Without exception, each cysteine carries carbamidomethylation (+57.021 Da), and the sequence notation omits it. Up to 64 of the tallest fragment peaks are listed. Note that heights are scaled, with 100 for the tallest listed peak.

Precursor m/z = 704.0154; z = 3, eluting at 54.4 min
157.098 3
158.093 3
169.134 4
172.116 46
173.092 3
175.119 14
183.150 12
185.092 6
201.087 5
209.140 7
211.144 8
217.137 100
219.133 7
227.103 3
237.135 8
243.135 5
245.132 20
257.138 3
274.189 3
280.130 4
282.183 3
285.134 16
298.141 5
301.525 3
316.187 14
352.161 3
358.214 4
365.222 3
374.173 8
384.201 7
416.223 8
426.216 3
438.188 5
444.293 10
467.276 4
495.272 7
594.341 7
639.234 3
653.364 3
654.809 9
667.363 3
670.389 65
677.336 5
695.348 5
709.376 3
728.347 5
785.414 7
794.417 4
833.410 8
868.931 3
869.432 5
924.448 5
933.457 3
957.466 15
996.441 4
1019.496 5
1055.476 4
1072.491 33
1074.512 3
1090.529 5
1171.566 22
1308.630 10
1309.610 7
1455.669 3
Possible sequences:
1) MIEAPIFHVN[Deamidated]GDDPEAVVR (firm, 99%)
Modifications: deamidation on N10
Molecular formula: C93H144N24O30S
Theoretical neutral mass: 2109.0201 Da
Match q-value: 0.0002
Order taken from the database: M1-I2, P5-I6, G11-D12, P14-E15, A16-V17
Annotation:
158.093  y1-NH3+
173.092  internal-EA-CO
175.119  y1+
183.150  internal-PI-CO
201.087  internal-EA
209.140  internal-HV-CO
211.144  internal-PI
217.137  a2+
227.103  internal-PE
237.135  internal-HV
243.135  internal-IE
245.132  b2+
257.138  internal-FH-CO
274.189  y2+
280.130  internal-EAP-H2O
282.183  internal-API
285.134  internal-FH
298.141  internal-EAP
352.161  internal-HVN[Deamidated]
358.214  internal-PIF
374.173  b3+
384.201  y7-H2O++
444.293  y4+
495.272  internal-PIFH
594.341  internal-PIFHV
653.364  y6-NH3+
654.809  y12++
670.389  y6+
728.347  y13++
785.414  y7+
833.410  y15++
868.931  y16++
869.432  y16++ 13C
924.448  y17-H2O++
933.457  y17++
957.466  y9+
1055.476  y10-NH3+
1072.491  y10+
1171.566  y11+
1308.630  y12+
1455.669  y13+

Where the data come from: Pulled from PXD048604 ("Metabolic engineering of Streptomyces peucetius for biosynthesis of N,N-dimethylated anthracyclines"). The analysed material came from Streptomyces peucetius subsp. caesius. Proteolysis: trypsin. Note that the data were acquired on Q Exactive HF with HCD fragmentation.